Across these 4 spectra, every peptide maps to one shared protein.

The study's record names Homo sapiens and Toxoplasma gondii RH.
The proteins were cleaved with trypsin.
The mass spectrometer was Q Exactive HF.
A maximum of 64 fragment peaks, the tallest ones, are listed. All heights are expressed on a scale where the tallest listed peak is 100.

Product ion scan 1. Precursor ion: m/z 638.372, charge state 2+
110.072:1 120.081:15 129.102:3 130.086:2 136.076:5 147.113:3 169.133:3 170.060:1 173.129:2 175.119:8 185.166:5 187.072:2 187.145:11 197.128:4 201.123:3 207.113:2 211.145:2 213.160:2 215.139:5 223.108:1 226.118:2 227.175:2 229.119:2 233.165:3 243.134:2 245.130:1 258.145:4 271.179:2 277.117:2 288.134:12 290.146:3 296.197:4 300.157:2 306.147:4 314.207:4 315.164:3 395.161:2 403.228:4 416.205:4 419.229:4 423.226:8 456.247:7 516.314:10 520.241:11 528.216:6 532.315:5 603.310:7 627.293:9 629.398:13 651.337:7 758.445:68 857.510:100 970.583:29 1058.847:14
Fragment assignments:
857.510 y7
758.445 y6
120.081 immonium F
629.398 y5
288.134 b3-H2O
516.314 y4
175.119 y1
185.166 int LV-CO
215.139 int EL-CO
419.229 b4
306.147 b3
403.228 y3
290.146 y2
201.123 int VE-CO
229.119 int VE
213.160 int LV
227.175 int LL
243.134 int EL
Top candidate: GTFLVELLLDR - confident

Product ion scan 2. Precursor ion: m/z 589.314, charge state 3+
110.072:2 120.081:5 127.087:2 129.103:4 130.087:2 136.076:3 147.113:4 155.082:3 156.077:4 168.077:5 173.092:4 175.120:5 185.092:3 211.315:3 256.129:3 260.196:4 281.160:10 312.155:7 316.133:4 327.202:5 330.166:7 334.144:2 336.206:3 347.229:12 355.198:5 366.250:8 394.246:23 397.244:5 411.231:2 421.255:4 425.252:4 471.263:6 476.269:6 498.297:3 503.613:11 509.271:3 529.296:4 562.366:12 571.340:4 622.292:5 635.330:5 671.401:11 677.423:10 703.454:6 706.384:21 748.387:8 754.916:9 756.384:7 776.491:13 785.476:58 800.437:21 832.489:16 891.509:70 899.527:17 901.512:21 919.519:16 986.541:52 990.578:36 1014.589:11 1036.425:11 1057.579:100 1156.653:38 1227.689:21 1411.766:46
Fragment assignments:
1057.579 y9
986.541 y8
1411.766 y13
1156.653 y10
1227.689 y11
706.384 y13^2
800.437 y6
899.527 y7
503.613 y14^3
671.401 y5
754.916 y14^2
175.120 y1
120.081 immonium F
355.198 int PSAV
529.296 y9^2
421.255 y3
173.092 a2
155.082 int GP
185.092 int PS
256.129 int PSA
336.206 y5^2
127.087 int GP-CO
110.072 immonium H
Top candidate: AEGPPSAVASVEHLVFR - confident

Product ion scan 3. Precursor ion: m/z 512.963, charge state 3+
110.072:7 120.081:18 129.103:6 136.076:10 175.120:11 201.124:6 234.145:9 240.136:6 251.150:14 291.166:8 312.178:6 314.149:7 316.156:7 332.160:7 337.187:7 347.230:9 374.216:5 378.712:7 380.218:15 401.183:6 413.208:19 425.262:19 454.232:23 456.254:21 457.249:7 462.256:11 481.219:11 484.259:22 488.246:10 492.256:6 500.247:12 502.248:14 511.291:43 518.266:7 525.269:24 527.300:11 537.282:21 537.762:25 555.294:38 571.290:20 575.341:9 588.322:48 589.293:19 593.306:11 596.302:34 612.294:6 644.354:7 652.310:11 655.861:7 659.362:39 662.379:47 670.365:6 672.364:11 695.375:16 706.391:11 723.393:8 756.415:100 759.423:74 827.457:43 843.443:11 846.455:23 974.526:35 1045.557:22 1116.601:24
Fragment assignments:
756.415 y6
588.322 y4
827.457 y7
659.362 y5
555.294 int PPAAFA
974.526 y8
1116.601 y10
484.259 int PPAAF
1045.557 y9
571.290 y4-NH3
425.262 y3
120.081 immonium F
175.120 y1
136.076 immonium Y
337.187 int PPAA
378.712 y6^2
110.072 immonium H
655.861 y12^2
332.160 int PAY
240.136 int PAA
312.178 y2
Top candidate: LLPPAAFAPAYLHR - confident
Probable second peptide in the scan: LHNDLIHC(+57.02)AFQVAAYGSK/4 at m/z 511.76, with y2 234.145, b2 251.150, y3 291.166, y4 454.232, y5 525.269, b5 593.306, y6 596.302, y7 695.375, b6 706.391, b7 843.443

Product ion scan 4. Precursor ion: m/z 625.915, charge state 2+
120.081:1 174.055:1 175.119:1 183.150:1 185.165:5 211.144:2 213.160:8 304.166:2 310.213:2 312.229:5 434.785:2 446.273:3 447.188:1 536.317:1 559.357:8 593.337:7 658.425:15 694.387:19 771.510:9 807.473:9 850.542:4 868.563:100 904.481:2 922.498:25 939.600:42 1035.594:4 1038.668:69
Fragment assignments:
868.563 y8
1038.668 y10
939.600 y9
658.425 y6
771.510 y7
559.357 y5
213.160 b2
185.165 a2
312.229 b3
446.273 y4
310.213 int PLV
434.785 y8^2
211.144 int PL
175.119 y1
183.150 int PL-CO
Top candidate: LVVAPLVLSAIR - confident

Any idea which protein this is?
HEAT repeat-containing protein 1 (BN1205_095120, B6KAG9, Toxoplasma gondii).